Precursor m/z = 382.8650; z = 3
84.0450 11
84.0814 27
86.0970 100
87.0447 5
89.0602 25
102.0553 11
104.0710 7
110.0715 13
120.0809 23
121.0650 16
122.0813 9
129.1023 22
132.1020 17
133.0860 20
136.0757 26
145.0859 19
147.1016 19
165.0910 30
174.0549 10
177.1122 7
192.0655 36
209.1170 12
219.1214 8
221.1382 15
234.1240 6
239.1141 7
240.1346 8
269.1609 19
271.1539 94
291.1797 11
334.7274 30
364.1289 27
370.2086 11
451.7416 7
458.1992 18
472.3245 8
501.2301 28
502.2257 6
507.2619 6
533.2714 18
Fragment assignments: y1 +L (132.10), y2 +H (269.16), y3 +T (370.21), y4 +Y (533.27), b4 (501.23), b2-18 (240.13), b2-17^2+ (121.07), imm. E-18 (84.05), imm. K-17 (84.08), imm. L/I (86.10), imm. E (102.06), imm. H (110.07), imm. Y (136.08)
Peptide matches:
1) KEQDIYTHL (0.99)
Mods: none
Calculated mass: 1145.5717 Da
Intensity explained: 38%
Bond coverage: 5 of 8
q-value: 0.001
Source protein: CDK5 regulatory subunit-associated protein 2 (CDK5RAP2, Q96SN8)
Residues: 559-567
Protein's organism: Homo sapiens

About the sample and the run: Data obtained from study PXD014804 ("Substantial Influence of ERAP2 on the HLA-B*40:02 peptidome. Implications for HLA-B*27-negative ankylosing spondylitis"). This sample is of Homo sapiens origin. The sample: strain: HMy2.C1R transfected with HLA-B*40:02; material: B lymphoblastoid cells; extract: HLA class I-bound peptides (W6/32 immunoaffinity, acid elution). Was there a digestion step? No, the peptides were measured without protease treatment. Fragmentation by HCD; spectra measured on Q Exactive.